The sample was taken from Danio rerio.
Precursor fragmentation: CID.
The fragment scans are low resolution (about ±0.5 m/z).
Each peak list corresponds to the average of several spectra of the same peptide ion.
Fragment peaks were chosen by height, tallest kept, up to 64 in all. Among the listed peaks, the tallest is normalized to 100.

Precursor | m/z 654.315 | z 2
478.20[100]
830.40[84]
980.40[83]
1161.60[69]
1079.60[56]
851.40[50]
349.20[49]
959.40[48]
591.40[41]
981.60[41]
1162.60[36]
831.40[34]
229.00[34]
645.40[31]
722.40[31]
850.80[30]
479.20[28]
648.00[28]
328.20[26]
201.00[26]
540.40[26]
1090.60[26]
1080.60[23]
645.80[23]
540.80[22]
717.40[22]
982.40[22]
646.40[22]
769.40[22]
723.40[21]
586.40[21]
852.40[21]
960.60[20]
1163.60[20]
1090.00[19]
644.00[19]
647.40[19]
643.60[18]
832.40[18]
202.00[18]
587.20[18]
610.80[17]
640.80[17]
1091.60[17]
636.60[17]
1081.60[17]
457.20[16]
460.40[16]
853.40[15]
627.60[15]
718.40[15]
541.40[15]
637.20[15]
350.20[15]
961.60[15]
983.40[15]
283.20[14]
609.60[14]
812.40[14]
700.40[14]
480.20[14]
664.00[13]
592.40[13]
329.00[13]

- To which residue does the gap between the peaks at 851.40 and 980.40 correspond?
  The interval measures 129.00 and matches glutamate (E), residue mass 129.04.

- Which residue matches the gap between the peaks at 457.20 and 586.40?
  Taking the difference yields 129.20, in agreement with glutamate (E), residue mass 129.04.

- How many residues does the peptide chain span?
  The peptide is 11 residues long.

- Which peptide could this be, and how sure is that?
  #1 DLVEEMLEMAK	0.99

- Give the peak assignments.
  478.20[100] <y4>
830.40[84] <b7>
980.40[83] <y8>
1161.60[69] <b10>
1079.60[56] <y9>
851.40[50] <y7>
349.20[49] <y3>
959.40[48] <b8>
591.40[41] <y5>
981.60[41] <y8+i>
1162.60[36] <b10+i>
831.40[34] <b7+i>
229.00[34] <b2>
645.40[31] <p-H2O(2+)>
722.40[31] <y6>
850.80[30] <unknown>
479.20[28] <y4+i>
648.00[28] <unknown>
328.20[26] <b3>
201.00[26] <unknown>
540.40[26] <y9(2+)>
1090.60[26] <b9>
1080.60[23] <y9+i>
645.80[23] <unknown>
540.80[22] <unknown>
717.40[22] <b6>
982.40[22] <unknown>
646.40[22] <unknown>
769.40[22] <unknown>
723.40[21] <unknown>
586.40[21] <b5>
852.40[21] <y7+i>
960.60[20] <b8+i>
1163.60[20] <unknown>
1090.00[19] <unknown>
644.00[19] <unknown>
647.40[19] <unknown>
643.60[18] <unknown>
832.40[18] <unknown>
202.00[18] <unknown>
587.20[18] <unknown>
610.80[17] <unknown>
640.80[17] <unknown>
1091.60[17] <b9+i>
636.60[17] <unknown>
1081.60[17] <unknown>
457.20[16] <b4>
460.40[16] <unknown>
853.40[15] <unknown>
627.60[15] <unknown>
718.40[15] <unknown>
541.40[15] <unknown>
637.20[15] <unknown>
350.20[15] <y3+i>
961.60[15] <unknown>
983.40[15] <unknown>
283.20[14] <unknown>
609.60[14] <unknown>
812.40[14] <b7-H2O>
700.40[14] <unknown>
480.20[14] <unknown>
664.00[13] <unknown>
592.40[13] <y5+i>
329.00[13] <unknown>

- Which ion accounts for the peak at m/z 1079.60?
  The peak at m/z 1079.60 is y9: the last 9 residues (VEEMLEMAK), charge 1+.

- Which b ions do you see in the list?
  b2, b3, b4, b5, b6, b7, b8, b9 and b10.

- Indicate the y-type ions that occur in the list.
  y3, y4, y5, y6, y7, y8 and y9.

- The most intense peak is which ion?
  Identity of m/z 478.20: y4 - the last 4 residues (EMAK), charge 1+.